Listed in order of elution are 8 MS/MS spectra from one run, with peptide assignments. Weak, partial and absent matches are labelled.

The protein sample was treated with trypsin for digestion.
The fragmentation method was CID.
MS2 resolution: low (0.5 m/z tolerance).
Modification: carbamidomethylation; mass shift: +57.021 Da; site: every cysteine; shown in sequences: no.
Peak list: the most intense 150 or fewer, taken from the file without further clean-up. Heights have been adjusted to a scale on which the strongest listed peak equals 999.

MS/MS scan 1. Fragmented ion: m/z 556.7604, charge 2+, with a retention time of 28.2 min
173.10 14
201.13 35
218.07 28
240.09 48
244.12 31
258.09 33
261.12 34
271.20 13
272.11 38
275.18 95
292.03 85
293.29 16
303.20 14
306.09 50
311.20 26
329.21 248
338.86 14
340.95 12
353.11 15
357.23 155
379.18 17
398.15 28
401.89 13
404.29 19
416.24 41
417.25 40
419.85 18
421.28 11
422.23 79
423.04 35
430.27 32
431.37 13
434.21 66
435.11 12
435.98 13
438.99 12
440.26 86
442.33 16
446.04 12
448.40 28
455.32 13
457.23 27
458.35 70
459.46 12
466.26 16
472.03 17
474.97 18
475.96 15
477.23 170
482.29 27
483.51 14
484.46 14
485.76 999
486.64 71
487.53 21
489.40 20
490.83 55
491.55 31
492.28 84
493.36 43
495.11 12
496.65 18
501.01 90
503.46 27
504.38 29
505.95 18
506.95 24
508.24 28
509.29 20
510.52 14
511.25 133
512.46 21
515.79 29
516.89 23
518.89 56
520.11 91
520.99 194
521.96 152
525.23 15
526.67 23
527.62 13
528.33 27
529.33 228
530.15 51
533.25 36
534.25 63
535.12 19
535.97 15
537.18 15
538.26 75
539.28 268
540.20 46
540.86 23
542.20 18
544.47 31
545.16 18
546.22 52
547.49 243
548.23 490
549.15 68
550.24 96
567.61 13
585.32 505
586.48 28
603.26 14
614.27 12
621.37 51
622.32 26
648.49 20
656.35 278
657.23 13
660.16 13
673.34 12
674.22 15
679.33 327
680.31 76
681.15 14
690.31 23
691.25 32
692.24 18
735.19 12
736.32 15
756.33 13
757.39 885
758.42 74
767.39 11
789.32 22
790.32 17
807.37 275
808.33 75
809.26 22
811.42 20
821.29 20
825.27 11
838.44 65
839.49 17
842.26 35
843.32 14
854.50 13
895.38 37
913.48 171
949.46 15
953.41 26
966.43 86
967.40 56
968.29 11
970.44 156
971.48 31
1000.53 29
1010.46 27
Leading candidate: TGFEGRM(ox)GNK
Reliability: long shot, 35%
Next best: GYAAAASSGAMR (long shot, 15%); anything else (toss-up, 50%)
Another sequence also explains some of the peaks.
Assignments (top candidate): 244.12: y2-NH3+; 261.12: y2+; 306.09: b3+; 492.28: b5+; 548.23: parent-H2O++; 621.37: y5+; 622.32: y5+ iso1; 789.32: y7-H2O+; 807.37: y7+; 808.33: y7+ iso1; 966.43: b9+; 967.40: b9+ iso1

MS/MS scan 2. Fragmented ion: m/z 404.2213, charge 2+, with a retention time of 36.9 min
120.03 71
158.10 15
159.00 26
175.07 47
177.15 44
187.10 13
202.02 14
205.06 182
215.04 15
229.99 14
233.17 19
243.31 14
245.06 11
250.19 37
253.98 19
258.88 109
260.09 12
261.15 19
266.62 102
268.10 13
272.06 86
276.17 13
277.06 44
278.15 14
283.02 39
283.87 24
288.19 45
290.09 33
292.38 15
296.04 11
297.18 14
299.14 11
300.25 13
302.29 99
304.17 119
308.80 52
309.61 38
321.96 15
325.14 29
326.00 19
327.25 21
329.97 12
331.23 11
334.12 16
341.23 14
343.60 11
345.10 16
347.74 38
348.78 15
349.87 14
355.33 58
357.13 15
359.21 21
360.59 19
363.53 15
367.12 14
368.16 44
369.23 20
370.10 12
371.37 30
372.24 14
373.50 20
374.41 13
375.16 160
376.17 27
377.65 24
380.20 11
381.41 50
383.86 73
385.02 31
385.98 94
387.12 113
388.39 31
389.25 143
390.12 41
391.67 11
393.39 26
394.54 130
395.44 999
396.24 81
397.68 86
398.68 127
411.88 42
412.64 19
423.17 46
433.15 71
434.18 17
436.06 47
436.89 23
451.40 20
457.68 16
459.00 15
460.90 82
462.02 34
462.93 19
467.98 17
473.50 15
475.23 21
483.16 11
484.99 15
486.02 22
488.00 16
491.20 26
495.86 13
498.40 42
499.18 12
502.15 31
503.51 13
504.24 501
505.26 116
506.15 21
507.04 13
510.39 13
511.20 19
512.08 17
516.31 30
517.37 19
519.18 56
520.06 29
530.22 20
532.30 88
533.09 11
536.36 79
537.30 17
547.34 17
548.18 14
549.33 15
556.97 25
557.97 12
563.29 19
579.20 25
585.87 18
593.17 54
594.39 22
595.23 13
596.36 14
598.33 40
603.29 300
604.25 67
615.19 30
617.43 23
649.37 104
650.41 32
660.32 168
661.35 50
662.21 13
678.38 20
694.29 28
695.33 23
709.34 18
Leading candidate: FGVESIR
Reliability: very likely, 85%
Next best: anything else (long shot, 15%)
Molecular formula: C36H58N10O11; Bonds covered: 6 of 6
Assignments: 175.07: y1+; 177.15: a2+; 205.06: b2+; 288.19: y2+; 302.29: y5++; 304.17: b3+; 375.16: y3+; 376.17: y3+ iso1; 395.44: parent-H2O++; 433.15: b4+; 434.18: b4+ iso1; 502.15: b5-H2O+; 504.24: y4+; 505.26: y4+ iso1; 603.29: y5+; 604.25: y5+ iso1; 660.32: y6+; 661.35: y6+ iso1

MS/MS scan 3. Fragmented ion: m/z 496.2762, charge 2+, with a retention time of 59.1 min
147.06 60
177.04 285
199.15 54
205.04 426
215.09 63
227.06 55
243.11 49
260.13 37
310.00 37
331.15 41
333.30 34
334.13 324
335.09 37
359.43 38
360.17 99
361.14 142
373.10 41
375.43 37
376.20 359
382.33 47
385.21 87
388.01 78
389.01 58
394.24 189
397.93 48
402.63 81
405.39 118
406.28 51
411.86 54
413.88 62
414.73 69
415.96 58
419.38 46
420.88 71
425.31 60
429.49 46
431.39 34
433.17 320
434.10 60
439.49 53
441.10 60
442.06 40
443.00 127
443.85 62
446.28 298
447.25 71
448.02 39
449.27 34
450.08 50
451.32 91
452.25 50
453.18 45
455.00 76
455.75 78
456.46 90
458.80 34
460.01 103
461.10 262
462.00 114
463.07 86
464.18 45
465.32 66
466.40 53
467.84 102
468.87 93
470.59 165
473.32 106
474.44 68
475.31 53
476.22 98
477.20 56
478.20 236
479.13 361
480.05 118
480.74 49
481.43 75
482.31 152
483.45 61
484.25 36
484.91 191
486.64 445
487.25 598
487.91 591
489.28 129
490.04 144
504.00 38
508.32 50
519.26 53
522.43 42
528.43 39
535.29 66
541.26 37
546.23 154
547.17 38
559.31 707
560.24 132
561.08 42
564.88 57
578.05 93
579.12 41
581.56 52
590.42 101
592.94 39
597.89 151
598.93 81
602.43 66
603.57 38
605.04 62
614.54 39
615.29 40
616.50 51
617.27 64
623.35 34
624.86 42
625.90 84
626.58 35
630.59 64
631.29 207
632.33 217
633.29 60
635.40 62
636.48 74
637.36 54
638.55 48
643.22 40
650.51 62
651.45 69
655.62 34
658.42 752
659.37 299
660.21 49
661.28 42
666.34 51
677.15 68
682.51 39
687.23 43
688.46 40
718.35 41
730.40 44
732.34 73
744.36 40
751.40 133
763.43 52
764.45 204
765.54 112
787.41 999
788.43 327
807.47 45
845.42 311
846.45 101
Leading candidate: GFEVIDAIK
Reliability: toss-up, 45%
Next best: GFEVIDALK (toss-up, 45%)
Mass alone cannot separate the I and L versions.
Assignments (top candidate): 147.06: y1+; 177.04: a2+; 205.04: b2+; 260.13: y2+; 331.15: y3+; 334.13: b3+; 394.24: y7++; 433.17: b4+; 434.10: b4+ iso1; 446.28: y4+; 447.25: y4+ iso1; 467.84: y8++; 487.25: parent-H2O++; 541.26: y5-H2O+; 546.23: b5+; 547.17: b5+ iso1; 559.31: y5+; 560.24: y5+ iso1; 658.42: y6+; 659.37: y6+ iso1; 732.34: b7+; 787.41: y7+; 788.43: y7+ iso1; 845.42: b8+; 846.45: b8+ iso1

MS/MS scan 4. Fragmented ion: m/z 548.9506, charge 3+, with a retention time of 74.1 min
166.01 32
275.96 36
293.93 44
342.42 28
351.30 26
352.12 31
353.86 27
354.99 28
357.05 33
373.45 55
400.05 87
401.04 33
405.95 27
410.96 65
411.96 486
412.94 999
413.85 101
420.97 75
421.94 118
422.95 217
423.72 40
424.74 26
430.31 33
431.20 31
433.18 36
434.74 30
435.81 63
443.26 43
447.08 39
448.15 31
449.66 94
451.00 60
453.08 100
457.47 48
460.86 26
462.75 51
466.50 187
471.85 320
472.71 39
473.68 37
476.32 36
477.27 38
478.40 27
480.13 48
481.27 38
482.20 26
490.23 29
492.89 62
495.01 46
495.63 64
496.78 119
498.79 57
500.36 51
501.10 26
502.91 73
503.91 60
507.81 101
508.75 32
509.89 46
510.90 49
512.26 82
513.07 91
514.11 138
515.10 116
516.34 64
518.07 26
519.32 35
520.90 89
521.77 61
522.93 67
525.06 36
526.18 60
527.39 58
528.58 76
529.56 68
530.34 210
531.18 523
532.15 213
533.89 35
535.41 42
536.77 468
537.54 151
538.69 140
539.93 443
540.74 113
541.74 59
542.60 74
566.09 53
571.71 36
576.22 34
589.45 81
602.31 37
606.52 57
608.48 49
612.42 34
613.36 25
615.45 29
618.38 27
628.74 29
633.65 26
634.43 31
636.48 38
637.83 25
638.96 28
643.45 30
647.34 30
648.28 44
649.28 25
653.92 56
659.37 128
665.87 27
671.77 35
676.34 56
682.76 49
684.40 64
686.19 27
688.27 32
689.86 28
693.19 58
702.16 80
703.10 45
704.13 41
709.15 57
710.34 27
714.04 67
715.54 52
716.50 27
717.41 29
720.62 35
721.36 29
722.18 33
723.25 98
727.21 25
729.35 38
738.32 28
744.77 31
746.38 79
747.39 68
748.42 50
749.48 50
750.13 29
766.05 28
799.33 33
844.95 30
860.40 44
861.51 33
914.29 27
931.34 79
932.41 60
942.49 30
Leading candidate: unknown

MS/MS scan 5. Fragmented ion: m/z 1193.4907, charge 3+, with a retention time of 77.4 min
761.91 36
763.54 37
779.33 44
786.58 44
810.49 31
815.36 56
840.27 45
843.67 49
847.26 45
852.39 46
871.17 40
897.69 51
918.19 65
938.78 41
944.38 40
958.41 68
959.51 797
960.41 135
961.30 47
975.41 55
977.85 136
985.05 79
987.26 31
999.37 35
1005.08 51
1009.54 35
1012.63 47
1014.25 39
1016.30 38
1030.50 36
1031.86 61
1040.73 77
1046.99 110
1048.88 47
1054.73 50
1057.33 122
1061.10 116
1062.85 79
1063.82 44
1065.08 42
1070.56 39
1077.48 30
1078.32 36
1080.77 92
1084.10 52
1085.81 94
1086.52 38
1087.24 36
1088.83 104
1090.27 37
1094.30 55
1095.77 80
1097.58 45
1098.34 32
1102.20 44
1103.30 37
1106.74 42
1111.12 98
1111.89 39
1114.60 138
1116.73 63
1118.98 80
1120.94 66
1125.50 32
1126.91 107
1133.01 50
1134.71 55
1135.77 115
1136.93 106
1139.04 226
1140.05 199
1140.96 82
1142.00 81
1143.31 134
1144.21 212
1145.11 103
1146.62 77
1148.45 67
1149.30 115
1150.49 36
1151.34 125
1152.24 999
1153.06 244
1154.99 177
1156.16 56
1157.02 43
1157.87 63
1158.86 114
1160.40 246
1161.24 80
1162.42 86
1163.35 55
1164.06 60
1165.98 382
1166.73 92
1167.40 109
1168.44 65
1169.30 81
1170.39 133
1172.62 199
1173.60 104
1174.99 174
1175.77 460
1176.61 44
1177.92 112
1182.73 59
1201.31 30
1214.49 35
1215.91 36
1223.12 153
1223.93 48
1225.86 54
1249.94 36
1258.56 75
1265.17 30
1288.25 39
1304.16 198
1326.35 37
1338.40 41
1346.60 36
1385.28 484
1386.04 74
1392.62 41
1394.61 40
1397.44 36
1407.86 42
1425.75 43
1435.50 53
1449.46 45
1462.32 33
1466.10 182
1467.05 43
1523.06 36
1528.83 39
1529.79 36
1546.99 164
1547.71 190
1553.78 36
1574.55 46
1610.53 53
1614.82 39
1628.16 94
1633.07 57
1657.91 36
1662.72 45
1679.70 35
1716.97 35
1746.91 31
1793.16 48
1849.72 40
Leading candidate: unknown

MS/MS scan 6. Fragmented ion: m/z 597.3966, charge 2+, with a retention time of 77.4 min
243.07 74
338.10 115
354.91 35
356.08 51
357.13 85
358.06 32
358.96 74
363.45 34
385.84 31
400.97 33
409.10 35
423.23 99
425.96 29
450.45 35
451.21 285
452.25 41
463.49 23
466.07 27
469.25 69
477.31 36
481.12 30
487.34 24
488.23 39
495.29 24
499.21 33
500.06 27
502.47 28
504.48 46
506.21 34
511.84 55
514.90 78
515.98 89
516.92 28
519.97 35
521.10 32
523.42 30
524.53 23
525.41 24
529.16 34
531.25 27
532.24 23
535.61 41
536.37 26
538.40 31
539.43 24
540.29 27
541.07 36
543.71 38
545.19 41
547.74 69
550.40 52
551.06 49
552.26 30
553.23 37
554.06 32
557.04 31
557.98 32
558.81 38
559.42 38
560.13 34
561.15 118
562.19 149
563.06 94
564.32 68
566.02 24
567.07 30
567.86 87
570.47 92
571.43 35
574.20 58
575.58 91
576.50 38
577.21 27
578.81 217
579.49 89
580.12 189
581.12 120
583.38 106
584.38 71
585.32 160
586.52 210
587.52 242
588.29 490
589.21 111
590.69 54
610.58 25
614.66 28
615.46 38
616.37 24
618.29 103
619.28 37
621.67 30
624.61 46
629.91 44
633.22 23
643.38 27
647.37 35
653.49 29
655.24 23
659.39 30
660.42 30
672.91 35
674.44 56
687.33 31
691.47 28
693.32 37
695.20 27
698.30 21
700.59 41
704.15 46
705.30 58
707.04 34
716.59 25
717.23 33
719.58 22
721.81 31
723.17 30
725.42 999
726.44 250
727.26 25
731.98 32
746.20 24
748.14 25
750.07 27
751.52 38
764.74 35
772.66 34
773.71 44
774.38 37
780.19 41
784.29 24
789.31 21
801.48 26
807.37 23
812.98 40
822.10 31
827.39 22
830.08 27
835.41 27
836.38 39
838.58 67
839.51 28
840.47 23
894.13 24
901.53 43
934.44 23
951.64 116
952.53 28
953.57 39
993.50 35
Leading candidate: EILLPVGIVLK
Reliability: toss-up, 40%
Next best: anything else (toss-up, 60%)
Assignments: 338.10: b3-H2O+; 451.21: b4-H2O+; 452.25: b4-H2O+ iso1; 469.25: b4+; 588.29: parent-H2O++; 725.42: y7+; 726.44: y7+ iso1; 838.58: y8+; 839.51: y8+ iso1; 951.64: y9+; 952.53: y9+ iso1

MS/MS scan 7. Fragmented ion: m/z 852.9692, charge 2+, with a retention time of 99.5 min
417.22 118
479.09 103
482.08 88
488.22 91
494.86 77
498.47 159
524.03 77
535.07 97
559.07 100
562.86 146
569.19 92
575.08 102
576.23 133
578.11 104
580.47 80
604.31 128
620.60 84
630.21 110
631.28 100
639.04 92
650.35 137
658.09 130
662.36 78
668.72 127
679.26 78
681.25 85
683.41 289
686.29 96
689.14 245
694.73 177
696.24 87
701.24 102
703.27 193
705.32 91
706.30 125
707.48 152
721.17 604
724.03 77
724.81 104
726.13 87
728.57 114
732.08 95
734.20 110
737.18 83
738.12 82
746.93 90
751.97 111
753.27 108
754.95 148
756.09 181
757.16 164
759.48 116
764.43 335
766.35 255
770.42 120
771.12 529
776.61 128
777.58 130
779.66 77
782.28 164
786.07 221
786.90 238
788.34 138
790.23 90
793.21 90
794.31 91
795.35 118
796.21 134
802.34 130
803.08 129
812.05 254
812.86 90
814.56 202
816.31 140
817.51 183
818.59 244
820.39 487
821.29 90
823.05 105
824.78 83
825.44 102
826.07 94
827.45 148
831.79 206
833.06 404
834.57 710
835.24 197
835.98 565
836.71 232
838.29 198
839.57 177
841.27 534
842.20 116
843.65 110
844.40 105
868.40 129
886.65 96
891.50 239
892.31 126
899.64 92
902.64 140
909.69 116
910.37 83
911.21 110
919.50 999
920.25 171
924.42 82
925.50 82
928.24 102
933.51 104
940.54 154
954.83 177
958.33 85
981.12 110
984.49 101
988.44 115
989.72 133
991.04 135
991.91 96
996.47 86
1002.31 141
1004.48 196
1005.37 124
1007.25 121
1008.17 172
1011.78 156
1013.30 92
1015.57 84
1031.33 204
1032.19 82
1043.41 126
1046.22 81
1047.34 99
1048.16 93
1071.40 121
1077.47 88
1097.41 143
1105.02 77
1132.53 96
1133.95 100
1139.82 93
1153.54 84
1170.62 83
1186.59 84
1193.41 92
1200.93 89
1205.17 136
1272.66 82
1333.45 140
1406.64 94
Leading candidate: SVADSLGALAWVAFLGK
Reliability: toss-up, 55%
Next best: anything else (toss-up, 45%)
Assignments: 630.21: b7+; 701.24: b8+; 820.39: y7+; 821.29: y7+ iso1; 891.50: y8+; 892.31: y8+ iso1; 1004.48: y9+; 1005.37: y9+ iso1; 1071.40: b11+; 1132.53: y11+; 1170.62: b12+

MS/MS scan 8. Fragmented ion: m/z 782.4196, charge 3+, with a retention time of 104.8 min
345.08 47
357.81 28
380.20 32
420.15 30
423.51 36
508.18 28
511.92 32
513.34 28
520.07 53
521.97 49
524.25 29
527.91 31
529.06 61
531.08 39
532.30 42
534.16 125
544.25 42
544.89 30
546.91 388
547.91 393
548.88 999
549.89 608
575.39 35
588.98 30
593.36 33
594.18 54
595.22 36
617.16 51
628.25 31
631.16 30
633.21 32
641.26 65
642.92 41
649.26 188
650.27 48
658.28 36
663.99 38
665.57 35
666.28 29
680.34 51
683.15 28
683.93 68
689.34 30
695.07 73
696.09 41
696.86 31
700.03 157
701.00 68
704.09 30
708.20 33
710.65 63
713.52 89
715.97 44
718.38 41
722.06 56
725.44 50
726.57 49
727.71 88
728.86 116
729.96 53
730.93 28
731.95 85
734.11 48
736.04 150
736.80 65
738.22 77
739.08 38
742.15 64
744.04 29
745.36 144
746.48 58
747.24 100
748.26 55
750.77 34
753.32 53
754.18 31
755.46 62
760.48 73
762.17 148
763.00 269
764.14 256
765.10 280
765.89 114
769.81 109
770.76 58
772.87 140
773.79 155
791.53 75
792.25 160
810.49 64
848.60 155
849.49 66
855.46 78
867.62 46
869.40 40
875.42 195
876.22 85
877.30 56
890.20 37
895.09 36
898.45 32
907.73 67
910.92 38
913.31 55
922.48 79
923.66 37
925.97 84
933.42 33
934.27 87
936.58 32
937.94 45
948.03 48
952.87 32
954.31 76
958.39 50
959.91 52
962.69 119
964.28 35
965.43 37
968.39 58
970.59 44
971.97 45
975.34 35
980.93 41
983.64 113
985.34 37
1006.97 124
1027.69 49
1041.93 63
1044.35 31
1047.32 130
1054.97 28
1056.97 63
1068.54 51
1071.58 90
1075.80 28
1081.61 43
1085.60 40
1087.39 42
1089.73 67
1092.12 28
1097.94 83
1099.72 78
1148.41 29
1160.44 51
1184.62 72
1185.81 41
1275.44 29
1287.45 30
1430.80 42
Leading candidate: QYLPELMPLVVDALLDGGSVSK as its M+1 isotope
Reliability: very likely, 90%
Molecular formula: C106H174N24O33S; Bonds covered: 8 of 21
Assignments: 420.15: y4+; 534.16: y6+; 649.26: y7+; 650.27: y7+ iso1; 700.03: b12++; 745.36: y8-NH3+; 746.48: y8-NH3+ iso1; 848.60: b15++ or y17-H2O++; 875.42: y9+ or b7+; 925.97: b17-H2O++ or b17-NH3++; 934.27: b17++; 1006.97: b19++; 1085.60: b9+; 1184.62: b10+; 1185.81: b10+ iso1